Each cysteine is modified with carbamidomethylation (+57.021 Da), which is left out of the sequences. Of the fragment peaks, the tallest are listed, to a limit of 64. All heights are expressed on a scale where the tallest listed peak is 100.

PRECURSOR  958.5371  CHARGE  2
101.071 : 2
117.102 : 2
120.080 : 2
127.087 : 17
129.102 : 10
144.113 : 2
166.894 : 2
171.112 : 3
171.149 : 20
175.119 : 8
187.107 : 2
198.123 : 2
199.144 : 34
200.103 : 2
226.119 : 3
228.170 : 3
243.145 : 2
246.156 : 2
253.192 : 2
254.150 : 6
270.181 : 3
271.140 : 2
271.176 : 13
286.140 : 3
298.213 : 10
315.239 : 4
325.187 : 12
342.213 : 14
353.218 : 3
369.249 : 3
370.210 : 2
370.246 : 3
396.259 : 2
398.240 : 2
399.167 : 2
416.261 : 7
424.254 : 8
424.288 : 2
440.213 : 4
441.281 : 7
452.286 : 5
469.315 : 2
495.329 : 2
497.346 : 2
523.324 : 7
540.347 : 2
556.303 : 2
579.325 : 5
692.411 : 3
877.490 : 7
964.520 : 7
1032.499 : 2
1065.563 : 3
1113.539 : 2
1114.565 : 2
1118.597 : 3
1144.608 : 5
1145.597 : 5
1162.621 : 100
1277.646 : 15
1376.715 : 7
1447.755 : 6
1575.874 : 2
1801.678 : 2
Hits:
1. VVVK[+43.0058]AVDPTSGQLYGLAR (prob. 90%)
2. [+43.0058]-VVVKAVDPTSGQLYGLAR (prob. 10%)
The peaks do not settle the modification site.
Mods: carbamylation on K4
Molecular formula: C85H142N24O26
Precursor error: +3.6 ppm
Share of listed intensity explained: 71%
Cleavages seen: 14 of 17
Protein: Nuclear pore membrane glycoprotein 210 (NUP210, Q8TEM1)
Position in protein: 1255-1272
Measured neutral mass: 1915.060 Da
Stretches of unproven order: G11-Q12, G15-L16
Peak identities under the best match: y1 at 175.12, y2 at 246.16, y4 at 416.26, y5 at 579.33, y6 at 692.41, y8 at 877.49, y9 at 964.52, y10 at 1065.56, y11 at 1162.62, y12 at 1277.65, y13 at 1376.72, y14 at 1447.76, b2 at 199.14, b3 at 298.21, b4 at 469.32, b5 at 540.35, y3-NH3 at 342.21, y11-H2O at 1144.61, y11-NH3 at 1145.60, b4-NH3 at 452.29, b5-NH3 at 523.32, a2 at 171.15, int AV at 171.11, int K[+43.0058]A at 243.15, int VK[+43.0058] at 271.18, int AVD at 286.14, int VVK[+43.0058] at 370.25, int VVK[+43.0058]A at 441.28, imm(Q) at 101.07

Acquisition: This one is from Homo sapiens. Sample details: clinical group: histologically normal; time: adult; material: CD4+ T cells; extract: SDS-PAGE gel protein fractionation; method: gel fractionation, LTQ Orbitrap Velos; fraction: 39. Protease: trypsin. Peptide fragmentation: HCD.